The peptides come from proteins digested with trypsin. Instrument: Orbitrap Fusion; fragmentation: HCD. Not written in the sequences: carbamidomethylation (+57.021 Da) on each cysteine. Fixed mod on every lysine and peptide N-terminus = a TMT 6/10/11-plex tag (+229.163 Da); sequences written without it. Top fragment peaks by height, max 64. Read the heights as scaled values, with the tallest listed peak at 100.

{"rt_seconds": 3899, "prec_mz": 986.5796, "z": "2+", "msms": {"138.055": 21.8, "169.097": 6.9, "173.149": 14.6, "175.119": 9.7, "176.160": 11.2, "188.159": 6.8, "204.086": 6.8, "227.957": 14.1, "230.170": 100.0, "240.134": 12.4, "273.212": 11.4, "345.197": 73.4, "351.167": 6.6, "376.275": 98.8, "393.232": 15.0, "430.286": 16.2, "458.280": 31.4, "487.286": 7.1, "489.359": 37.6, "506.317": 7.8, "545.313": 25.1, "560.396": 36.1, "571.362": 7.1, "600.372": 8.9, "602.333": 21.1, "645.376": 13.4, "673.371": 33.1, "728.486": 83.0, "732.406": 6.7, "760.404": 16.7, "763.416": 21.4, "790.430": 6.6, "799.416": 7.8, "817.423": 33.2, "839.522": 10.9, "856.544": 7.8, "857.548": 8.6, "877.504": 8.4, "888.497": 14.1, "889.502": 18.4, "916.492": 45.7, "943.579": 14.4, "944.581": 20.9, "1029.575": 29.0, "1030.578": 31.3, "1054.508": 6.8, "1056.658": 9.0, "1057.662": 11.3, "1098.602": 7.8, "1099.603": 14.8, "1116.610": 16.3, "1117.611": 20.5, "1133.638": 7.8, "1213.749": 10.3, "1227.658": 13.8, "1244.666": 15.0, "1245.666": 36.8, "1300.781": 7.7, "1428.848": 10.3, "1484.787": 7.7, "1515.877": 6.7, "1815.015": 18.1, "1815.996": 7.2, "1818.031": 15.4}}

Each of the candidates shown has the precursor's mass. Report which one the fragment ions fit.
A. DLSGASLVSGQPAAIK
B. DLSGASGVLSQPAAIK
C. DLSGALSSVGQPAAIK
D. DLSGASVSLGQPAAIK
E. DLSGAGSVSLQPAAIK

(B)
A count of matched b and y ions gives 13 for A, 18 for B, 12 for C, 13 for D and 15 for E.

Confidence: confident
Ion assignments: 376.275 y1 +K | 489.359 y2 +I | 560.396 y3 +A | 728.486 y5 +PA | 856.544 y6 +Q | 943.579 y7 +S | 1056.658 y8 +L | 345.197 b1 +D | 458.280 b2 +L | 545.313 b3 +S | 602.333 b4 +G | 673.371 b5 +A | 760.404 b6 +S | 817.423 b7 +G | 916.492 b8 +V | 1029.575 b9 +L | 1116.610 b10 +S | 1244.666 b11 +Q | 839.522 y6-NH3 | 799.416 b7-H2O | 1098.602 b10-H2O | 430.286 a2 | 645.376 a5 | 732.406 a6 | 888.497 a8 | 169.097 int PA | 240.134 int PAA | 230.170 intact tag | 857.548 y6 M+1 | 1030.578 b9 M+1 | 1057.662 y8 M+1 | 1117.611 b10 M+1